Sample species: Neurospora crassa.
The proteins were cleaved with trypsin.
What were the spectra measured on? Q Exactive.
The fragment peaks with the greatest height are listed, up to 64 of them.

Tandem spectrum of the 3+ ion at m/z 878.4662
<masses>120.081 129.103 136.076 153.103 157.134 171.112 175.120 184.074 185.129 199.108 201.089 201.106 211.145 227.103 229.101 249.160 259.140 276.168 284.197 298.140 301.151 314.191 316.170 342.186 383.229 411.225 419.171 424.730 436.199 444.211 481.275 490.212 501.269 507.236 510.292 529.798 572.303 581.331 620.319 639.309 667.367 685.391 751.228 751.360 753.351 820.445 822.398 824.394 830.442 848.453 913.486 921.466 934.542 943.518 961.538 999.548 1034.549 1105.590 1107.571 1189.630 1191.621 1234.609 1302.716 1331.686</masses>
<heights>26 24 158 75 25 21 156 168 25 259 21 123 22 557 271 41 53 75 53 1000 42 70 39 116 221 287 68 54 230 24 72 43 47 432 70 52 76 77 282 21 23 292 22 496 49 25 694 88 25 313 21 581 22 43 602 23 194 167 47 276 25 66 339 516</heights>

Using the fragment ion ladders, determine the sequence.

Precursor m/z 878.4662, charge 3+, neutral mass 2632.377 Da.

y series (read from the C-terminus; start 19.018, water plus a proton):
y1 175.120: +156.102 = R
y2 276.168: +101.048 = T
y3 436.199: +160.031 = C(+57.02)
y4 507.236: +71.037 = A
y5 620.319: +113.083 = L/I
y6 751.360: +131.041 = M
y7 822.398: +71.038 = A
y8 921.466: +99.068 = V
y9 1034.549: +113.083 = L/I
y10 1105.590: +71.041 = A
y12 1331.686: +226.096 = a gap that may be E + P (this step gives no order)
The last y ion falls 1301.70 short of MH+, which corresponds to residues left unassigned

b series, read from the N-terminus, starting from a proton (1.007):
b? 301.151: +300.144 = residues left unassigned
b? 501.269: +200.118 = a gap that may be L/I + S, or T + V (this step gives no order)
b? 572.303: +71.034 = A
b? 685.391: +113.088 = L/I
b? 848.453: +163.062 = Y
b? 961.538: +113.085 = L/I
b? 1189.630: +228.092 = a gap that may be D + L/I, or E + V, or M + P, or N + N (this step gives no order)
b? 1302.716: +113.086 = L/I

So far the sequence reads [300.144 Da][200.118 Da]ALYL[228.092 Da]L[226.096 Da]ALVAMLAC(+57.02)TR, with masses in place of the unread parts. Read L as L or I.

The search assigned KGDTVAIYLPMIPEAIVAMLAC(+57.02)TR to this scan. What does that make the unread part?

The gap of 300.144 is KGD, calculated 300.143.
The gap of 200.118 is TV, calculated 200.116.
The gap of 228.092 is PM, calculated 228.093.
The gap of 226.096 is PE, calculated 226.095.
The peptide's calculated mass is 2632.379 Da.

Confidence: very strong, 99%
Interpreted peaks:
- y1, 175.120
- y2, 276.168
- y3, 436.199
- y4, 507.236
- y5, 620.319
- y6, 751.360
- y7, 822.398
- y8, 921.466
- y9, 1034.549
- y10, 1105.590
- y12, 1331.686
- b3, 301.151
- b5, 501.269
- b6, 572.303
- b7, 685.391
- b8, 848.453
- b8²⁺, 424.730
- b9, 961.538
- b9²⁺, 481.275
- b10²⁺, 529.798
- b11, 1189.630
- b12, 1302.716
- y2-NH3, 259.140
- y3-NH3, 419.171
- y4-NH3, 490.212
- b8-H2O, 830.442
- b9-H2O, 943.518
- internal AI-CO, 157.134
- internal VA, 171.112
- internal AI, 185.129
- internal PE-CO, 199.108
- internal EA, 201.089
- internal PM-CO, 201.106
- internal LP, 211.145
- internal PE, 227.103
- internal PM, 229.101
- internal VAI, 284.197
- internal PEA, 298.140
- internal AML, 316.170
- internal LPM, 342.186
- internal IPEA, 411.225
- internal PEAIV, 510.292
- internal PEAIVA, 581.331
- imm. Y, 136.076